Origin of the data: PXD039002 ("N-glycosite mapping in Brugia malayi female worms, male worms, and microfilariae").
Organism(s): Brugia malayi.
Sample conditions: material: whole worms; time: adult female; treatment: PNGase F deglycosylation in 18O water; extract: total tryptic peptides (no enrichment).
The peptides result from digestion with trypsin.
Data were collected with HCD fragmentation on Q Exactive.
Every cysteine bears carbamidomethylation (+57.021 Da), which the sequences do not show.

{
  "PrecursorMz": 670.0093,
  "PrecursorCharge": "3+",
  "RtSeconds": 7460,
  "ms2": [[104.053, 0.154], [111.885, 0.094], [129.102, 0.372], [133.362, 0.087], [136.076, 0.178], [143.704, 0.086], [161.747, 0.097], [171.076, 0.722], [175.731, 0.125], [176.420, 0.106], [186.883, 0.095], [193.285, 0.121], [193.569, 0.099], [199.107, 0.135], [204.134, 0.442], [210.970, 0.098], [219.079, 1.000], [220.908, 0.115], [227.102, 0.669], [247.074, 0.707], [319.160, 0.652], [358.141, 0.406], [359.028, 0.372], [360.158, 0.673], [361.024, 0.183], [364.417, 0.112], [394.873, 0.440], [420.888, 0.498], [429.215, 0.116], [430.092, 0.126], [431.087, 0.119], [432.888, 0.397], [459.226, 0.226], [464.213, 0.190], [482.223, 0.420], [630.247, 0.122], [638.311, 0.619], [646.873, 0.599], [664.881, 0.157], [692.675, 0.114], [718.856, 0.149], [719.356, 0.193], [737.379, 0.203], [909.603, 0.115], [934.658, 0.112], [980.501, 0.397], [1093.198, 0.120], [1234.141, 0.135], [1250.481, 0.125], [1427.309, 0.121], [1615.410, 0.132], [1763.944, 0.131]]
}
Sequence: DMIVLPEMVGSVVGVYN(+0.98)GK
Reliability: 99%
Chemical formula: C89H146N20O28S2
Mass error: +0.2 ppm
Intensity explained: 56%
Precursor neutral mass: 2007.006 Da
Residues the ladder does not order: D1-M2, P6-V9, G10-V12, G14-V15, G18-K19
Labelled peaks: y2 = 204.134, y3 = 319.160, y4 = 482.223, y6 = 638.311, y7 = 737.379, y10 = 980.501, y14(2+) = 718.856, b2 = 247.074, b3 = 360.158, b4 = 459.226, y1-H2O = 129.102, y4-H2O = 464.213, a2 = 219.079, internal PE-CO = 199.107, internal PE = 227.102, internal PEM = 358.141, Imm-M = 104.053, Imm-Y = 136.076, y14(2+) 13C = 719.356